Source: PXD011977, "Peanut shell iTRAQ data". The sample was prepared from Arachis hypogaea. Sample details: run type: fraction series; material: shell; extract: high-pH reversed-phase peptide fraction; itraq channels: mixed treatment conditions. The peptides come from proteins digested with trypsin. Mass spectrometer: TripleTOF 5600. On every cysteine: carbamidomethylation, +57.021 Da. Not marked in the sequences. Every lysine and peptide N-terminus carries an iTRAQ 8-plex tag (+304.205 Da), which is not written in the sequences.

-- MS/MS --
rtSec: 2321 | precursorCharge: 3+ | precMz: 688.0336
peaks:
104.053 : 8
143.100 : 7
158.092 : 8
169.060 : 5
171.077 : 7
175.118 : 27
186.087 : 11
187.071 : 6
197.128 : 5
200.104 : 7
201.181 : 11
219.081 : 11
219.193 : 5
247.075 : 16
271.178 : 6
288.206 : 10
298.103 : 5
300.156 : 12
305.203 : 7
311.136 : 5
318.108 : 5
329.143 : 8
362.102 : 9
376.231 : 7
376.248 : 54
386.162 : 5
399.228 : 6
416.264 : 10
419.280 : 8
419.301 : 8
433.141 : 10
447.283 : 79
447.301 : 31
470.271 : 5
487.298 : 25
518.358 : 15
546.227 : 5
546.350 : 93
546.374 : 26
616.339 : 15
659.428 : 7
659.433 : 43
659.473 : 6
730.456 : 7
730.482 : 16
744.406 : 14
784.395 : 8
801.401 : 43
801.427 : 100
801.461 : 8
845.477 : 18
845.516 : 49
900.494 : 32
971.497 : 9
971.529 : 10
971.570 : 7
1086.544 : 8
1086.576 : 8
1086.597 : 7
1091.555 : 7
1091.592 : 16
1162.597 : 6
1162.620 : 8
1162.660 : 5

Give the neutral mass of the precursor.
From (m/z − 1.00728) × 3 we get 2061.079 Da.

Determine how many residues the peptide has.
Number of residues: 17.

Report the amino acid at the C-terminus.
R, that is, arginine.

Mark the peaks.
175.118	y1 +R
288.206	y2 +L
416.264	y3 +Q
487.298	y4 +A
616.339	y5 +E
744.406	y6 +Q
801.427	y7 +G
900.494	y8 +V
971.529	y9 +A
1086.544	y10 +D
376.248	b1 +A
447.283	b2 +A
546.350	b3 +V
659.433	b4 +L
730.482	b5 +A
845.516	b6 +D
1091.555	b8 +MD
1162.597	b9 +A
158.092	y1-NH3
271.178	y2-NH3
399.228	y3-NH3
470.271	y4-NH3
300.156	y5-NH3++
784.395	y7-NH3
518.358	a3
186.087	int. GQ
187.071	int. AD
200.104	int. AQ
219.081	int. DM-CO
247.075	int. DM
311.136	int. QEA-H2O
329.143	int. QEA
362.102	int. DMD
433.141	int. ADMD
104.053	imm. M

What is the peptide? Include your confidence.
AAVLADMDAVGQEAQLR
Estimated probability: 99%

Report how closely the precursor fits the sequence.
With a calculated m/z of 688.0350, the error comes to -2.0 ppm.